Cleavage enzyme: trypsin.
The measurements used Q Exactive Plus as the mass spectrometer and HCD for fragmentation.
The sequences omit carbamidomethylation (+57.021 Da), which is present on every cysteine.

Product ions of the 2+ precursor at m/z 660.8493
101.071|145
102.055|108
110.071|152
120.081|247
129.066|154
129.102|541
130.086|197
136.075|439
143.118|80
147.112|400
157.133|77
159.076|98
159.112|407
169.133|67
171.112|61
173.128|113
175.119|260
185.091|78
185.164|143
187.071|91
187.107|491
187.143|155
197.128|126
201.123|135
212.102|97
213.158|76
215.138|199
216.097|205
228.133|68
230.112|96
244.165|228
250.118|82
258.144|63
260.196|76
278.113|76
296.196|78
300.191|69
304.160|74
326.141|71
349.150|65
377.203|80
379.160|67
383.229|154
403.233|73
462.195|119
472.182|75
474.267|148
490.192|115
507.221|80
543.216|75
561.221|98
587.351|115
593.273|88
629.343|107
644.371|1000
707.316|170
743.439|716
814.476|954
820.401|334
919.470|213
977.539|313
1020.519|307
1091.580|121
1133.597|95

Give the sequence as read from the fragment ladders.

The precursor at m/z 660.8493, charge 2+, has a neutral mass of 1319.684 Da.

Here is the y series, read from the C-terminus and starting from water plus a proton (19.018):
y1 175.119: +156.101 = R
y2 304.160: +129.041 = tentatively E
y3 403.233: +99.073 = V
y4 474.267: +71.034 = A
y5 587.351: +113.084 = L/I
y6 644.371: +57.020 = G
y7 743.439: +99.068 = V
y8 814.476: +71.037 = A
y9 977.539: +163.063 = Y
y10 1091.580: +114.041 = N
Step from the last y ion to MH+: 229.11 = a gap that could be Q + T

Reading the b ions from the N-terminus, with a proton (1.007) as the start:
b? 129.066: +128.059 = a gap that could be Q, or A + G
b? 230.112: +101.046 = T
b? 507.221: +277.109 = a gap that could be N + Y

Together the steps give [128.059]TNYAVGLAV[129.041]R, with each open stretch written as its mass. L = Leu or Ile.

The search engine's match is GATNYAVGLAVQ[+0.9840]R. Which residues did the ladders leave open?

The gap of 128.059 is GA, calculated 128.059.
The gap of 129.041 is Q[+0.9840], calculated 129.043.
Total: 1319.683 Da calculated, 1319.684 Da from the precursor.

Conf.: confident, 99%
Peak identities: a(2) (101.071); b(2) (129.066); Y immonium (136.075); internal AV-CO (143.118); internal AV (171.112); y(1) (175.119); b(3)-H2O (212.102); internal TN (216.097); internal AVG (228.133); b(3) (230.112); internal NY-CO (250.118); internal NY (278.113); y(2) (304.160); b(4)-H2O (326.141); internal NYA (349.150); internal TNY (379.160); y(3) (403.233); y(4) (474.267); b(5)-NH3 (490.192); b(5) (507.221); y(5) (587.351); y(6) (644.371); y(7) (743.439); y(8) (814.476); y(9) (977.539); y(10) (1091.580)